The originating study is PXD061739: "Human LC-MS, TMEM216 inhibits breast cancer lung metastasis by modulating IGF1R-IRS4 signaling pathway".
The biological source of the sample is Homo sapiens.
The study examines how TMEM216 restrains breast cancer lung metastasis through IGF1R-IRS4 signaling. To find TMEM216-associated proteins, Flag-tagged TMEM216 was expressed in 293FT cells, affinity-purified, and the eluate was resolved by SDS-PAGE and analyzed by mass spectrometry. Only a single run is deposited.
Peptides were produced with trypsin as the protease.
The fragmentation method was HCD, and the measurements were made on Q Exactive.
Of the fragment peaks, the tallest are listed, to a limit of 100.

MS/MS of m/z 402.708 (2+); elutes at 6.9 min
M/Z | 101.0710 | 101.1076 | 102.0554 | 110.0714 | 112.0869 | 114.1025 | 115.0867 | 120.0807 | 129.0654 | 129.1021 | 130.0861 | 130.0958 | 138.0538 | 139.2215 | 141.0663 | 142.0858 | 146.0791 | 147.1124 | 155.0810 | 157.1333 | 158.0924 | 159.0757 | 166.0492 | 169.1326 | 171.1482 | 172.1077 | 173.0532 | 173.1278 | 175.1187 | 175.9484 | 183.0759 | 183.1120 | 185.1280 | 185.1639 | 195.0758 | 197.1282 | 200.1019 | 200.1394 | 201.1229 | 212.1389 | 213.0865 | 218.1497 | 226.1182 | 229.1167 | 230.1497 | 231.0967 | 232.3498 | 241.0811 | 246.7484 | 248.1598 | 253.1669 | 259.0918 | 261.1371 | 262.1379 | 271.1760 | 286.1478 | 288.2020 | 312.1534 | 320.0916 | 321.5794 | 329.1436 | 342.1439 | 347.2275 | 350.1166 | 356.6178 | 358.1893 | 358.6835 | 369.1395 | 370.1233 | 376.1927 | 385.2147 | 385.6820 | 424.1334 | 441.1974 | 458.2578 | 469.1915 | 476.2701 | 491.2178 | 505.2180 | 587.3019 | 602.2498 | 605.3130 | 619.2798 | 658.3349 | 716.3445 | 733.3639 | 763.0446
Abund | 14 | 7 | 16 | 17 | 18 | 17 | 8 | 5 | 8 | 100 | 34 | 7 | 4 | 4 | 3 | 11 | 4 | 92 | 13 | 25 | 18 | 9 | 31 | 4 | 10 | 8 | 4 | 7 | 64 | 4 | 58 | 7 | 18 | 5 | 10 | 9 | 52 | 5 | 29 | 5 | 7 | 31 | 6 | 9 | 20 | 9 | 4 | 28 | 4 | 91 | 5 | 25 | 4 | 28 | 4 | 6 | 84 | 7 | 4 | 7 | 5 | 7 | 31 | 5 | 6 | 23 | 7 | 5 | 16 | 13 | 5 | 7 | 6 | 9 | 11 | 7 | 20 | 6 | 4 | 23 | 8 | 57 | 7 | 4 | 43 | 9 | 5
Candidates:
  AQEEVTK | 0.99
Mods: none | Molecular formula: C33H57N9O14 | Matched intensity: 46% | Bond coverage: 6 of 6 | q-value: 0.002 | Source protein: Structural maintenance of chromosomes protein 2 (SMC2, O95347) | Neutral mass: 803.401 Da
Peak labels:
147.1124 → y1 +K
248.1598 → y2 +T
347.2275 → y3 +V
476.2701 → y4 +E
605.3130 → y5 +E
733.3639 → y6 +Q
200.1019 → b2 +AQ
329.1436 → b3 +E
129.1021 → y1-H2O
130.0861 → y1-NH3
230.1497 → y2-H2O
458.2578 → y4-H2O
587.3019 → y5-H2O
716.3445 → y6-NH3
183.0759 → b2-NH3
172.1077 → a2
101.0710 → Q immonium
101.1076 → K immonium
102.0554 → E immonium